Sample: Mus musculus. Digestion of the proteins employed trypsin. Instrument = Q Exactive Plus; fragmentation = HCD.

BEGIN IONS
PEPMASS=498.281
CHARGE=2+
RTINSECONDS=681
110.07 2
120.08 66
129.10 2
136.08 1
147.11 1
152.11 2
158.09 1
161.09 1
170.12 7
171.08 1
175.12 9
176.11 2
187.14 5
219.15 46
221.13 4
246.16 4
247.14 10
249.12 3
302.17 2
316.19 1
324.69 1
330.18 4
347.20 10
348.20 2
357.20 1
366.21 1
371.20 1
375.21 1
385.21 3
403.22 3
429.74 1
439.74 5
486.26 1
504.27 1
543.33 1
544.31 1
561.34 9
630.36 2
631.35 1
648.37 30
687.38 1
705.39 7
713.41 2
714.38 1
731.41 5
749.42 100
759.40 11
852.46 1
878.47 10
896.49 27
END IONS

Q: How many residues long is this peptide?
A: It contains 8 residues.

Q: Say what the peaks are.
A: 175.12 [y1 +R], 246.16 [y2 +A], 347.20 [y3 +T], 561.34 [y4 +K[hydroxyisobutyryl]], 648.37 [y5 +S], 324.69 [y5^2+], 749.42 [y6 +T], 375.21 [y6^2+], 896.49 [y7 +F], 247.14 [b2 +VF], 158.09 [y1-17], 543.33 [y4-18], 544.31 [y4-17], 630.36 [y5-18], 731.41 [y6-18], 366.21 [y6-18^2+], 878.47 [y7-18], 439.74 [y7-18^2+], 330.18 [b3-18], 631.35 [b5-18], 219.15 [a2], 221.13 [internal FT-28], 249.12 [internal FT], 302.17 [internal SK[hydroxyisobutyryl]], 316.19 [internal K[hydroxyisobutyryl]T], 385.21 [internal TSK[hydroxyisobutyryl]-18], 403.22 [internal TSK[hydroxyisobutyryl]], 504.27 [internal TSK[hydroxyisobutyryl]T], 120.08 [immonium F]

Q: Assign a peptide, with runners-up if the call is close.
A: VFTSK[hydroxyisobutyryl]TAR
Estimated probability: 0.90
Not ruled out: -

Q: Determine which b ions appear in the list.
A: b2.

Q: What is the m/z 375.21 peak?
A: m/z: 375.21 | Ion: y6^2+ | Description: the last 6 residues (TSKTAR), charge 2+

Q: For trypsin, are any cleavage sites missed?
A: None.